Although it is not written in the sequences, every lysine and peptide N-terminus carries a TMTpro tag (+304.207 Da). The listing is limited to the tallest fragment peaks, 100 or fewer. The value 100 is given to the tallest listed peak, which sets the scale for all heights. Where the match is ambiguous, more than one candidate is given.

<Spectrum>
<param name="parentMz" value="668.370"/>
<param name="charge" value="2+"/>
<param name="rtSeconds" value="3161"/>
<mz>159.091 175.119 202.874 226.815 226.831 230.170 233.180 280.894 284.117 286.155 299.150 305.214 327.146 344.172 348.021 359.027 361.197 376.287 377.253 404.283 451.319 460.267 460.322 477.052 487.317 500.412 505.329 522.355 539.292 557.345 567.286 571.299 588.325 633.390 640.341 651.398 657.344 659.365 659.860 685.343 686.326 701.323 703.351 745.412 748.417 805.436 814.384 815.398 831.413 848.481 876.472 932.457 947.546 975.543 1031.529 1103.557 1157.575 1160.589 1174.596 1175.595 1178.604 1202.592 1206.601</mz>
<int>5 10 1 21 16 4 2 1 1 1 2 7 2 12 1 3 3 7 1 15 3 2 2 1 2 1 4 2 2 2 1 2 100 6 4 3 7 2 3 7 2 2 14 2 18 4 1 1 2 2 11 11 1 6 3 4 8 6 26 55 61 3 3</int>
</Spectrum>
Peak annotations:
159.091,imm. W
175.119,y1
286.155,y5-17(2+)
305.214,cleaved tag
344.172,y2-17
361.197,y2
376.287,a1
404.283,b1
460.267,y3
487.317,b2-18
505.329,b2
571.299,y5-17
588.325,y5
633.390,b3
659.365,precursor-18(2+)
659.860,precursor-17(2+)
686.326,y6-17
703.351,y6
748.417,b4
805.436,b5
814.384,y7-17
831.413,y7
848.481,a6
876.472,b6
932.457,y8
947.546,a7
975.543,b7
Possible identities:
1) VTQN[Deamidated]GAVWR (almost certain)
Molecular formula: C53[13C]7H95N15[15N]2O17
Monoisotopic mass: 1334.7267 Da
Intensity explained: 49%
Observed mass: 1334.725 Da
Order not shown by the fragments: none

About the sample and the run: The protease used was trypsin. MS used: Orbitrap Fusion Lumos.